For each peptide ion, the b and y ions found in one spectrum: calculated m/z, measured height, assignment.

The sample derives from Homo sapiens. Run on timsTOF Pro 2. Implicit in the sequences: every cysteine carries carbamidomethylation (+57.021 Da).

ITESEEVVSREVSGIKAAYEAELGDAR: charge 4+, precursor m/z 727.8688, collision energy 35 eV
246.156 999 y2+
344.182 320 b3+
361.183 546 y3+
418.204 453 y4+
512.241 133 y9++
531.289 519 y5+
547.759 133 y10++
560.256 653 b5+
647.325 879 y12++
660.331 360 y6+
731.368 293 y7+
732.378 506 y14++
825.428 346 y16++
860.411 546 y8+
887.436 386 b8+
889.950 346 y17++
907.978 173 b17++
943.497 146 b18++
974.468 559 b9+
1011.516 266 y19++
1023.474 133 y9+
1025.029 133 b19++
1061.050 173 y20++
1089.550 426 b20++
1094.511 146 y10+
1165.548 146 y11+
1293.643 333 y12+

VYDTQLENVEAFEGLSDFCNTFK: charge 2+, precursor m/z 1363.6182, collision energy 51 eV
479.214 999 b4+
607.272 102 b5+
669.302 112 y5+
720.356 204 b6+
849.399 571 b7+
931.398 214 y7+
963.442 285 b8+
1062.510 133 b9+
1188.535 560 y10+
1262.590 367 b11+
1317.578 398 y11+
1464.646 122 y12+
1535.683 102 y13+
1664.726 112 y14+

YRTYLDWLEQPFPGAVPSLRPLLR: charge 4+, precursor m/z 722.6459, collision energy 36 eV
288.203 28 y2+
320.172 28 b2+
384.266 361 y6++
476.309 75 y8++
498.340 102 y4+
525.843 237 y9++
556.282 177 b8++
584.283 75 b4+
589.872 75 y11++
638.398 999 y12++
654.441 91 y5+
697.367 132 b5+
711.933 66 y13++
760.459 315 y14++
812.394 99 b6+
824.488 86 y15++
889.010 80 y16++
951.610 152 y8+
998.473 179 b7+
1111.557 130 b8+
1240.600 33 b9+
1275.790 63 y12+
1368.658 116 b10+

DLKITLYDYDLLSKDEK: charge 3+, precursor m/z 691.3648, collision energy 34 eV
276.155 208 y2+
357.213 562 b3+
391.182 229 y3+
571.345 978 b5+
606.309 541 y5+
684.429 270 b6+
719.393 791 y6+
832.477 458 y7+
858.441 270 y14++
947.504 208 y8+
1240.610 999 b10+